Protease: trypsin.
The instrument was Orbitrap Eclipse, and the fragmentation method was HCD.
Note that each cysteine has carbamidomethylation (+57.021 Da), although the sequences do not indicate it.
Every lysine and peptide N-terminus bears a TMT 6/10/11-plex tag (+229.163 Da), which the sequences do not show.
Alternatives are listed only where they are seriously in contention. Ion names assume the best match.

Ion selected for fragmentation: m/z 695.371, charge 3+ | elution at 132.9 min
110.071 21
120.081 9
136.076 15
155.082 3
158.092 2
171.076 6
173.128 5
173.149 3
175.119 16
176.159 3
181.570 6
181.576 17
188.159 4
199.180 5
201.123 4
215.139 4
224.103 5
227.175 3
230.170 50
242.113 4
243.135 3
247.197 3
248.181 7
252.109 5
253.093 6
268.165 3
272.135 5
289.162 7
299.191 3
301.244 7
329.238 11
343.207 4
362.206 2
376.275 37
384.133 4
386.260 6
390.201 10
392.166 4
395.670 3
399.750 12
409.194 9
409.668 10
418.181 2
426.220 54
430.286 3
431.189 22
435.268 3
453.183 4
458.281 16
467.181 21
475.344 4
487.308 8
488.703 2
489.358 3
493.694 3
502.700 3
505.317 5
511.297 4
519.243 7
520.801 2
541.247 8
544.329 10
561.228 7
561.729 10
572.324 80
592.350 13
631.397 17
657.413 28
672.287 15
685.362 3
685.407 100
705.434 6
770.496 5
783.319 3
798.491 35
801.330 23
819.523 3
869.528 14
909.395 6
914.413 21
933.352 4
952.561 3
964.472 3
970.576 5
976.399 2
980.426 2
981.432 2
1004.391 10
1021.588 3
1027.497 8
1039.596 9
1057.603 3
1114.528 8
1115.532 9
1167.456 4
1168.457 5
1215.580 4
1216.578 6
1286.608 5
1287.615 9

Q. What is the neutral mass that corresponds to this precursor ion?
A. Multiplying (m/z − 1.00728) by 3 gives a neutral mass of 2083.091 Da.

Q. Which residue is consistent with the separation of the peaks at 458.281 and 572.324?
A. The difference is 114.043, which corresponds to asparagine (N), residue mass 114.043.

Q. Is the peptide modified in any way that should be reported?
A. Modifications to report: none.

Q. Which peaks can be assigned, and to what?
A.
175.119 y1+
289.162 y2+
426.220 y3+
541.247 y4+
672.287 y5+
801.330 y6+
914.413 y7+
1027.497 y8+
1114.528 y9+
1215.580 y10+
1286.608 y11+
329.238 b1+
458.281 b2+
572.324 b3+
685.407 b4+
798.491 b5+
869.528 b6+
970.576 b7+
1057.603 b8+
158.092 y1-NH3+
272.135 y2-NH3+
409.194 y3-NH3+
783.319 y6-H2O+
392.166 y6-H2O++
952.561 b7-H2O+
1039.596 b8-H2O+
301.244 a1+
430.286 a2+
544.329 a3+
657.413 a4+
770.496 a5+
173.128 int SL-CO
199.180 int LL-CO
201.123 int SL
215.139 int LE-CO
227.175 int LL
243.135 int LE
252.109 int HN
253.093 int DH
384.133 int MDH
110.071 imm(H)
230.170 cleaved tag
1115.532 y9+ iso1

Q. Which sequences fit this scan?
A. VENLLATSLLEMDHNR, 99%

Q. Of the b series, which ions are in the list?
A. b1, b2, b3, b4, b5, b6, b7 and b8.

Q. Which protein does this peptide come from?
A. Rho GTPase-activating protein 5 (Arhgap5, P97393), residues 568 to 583.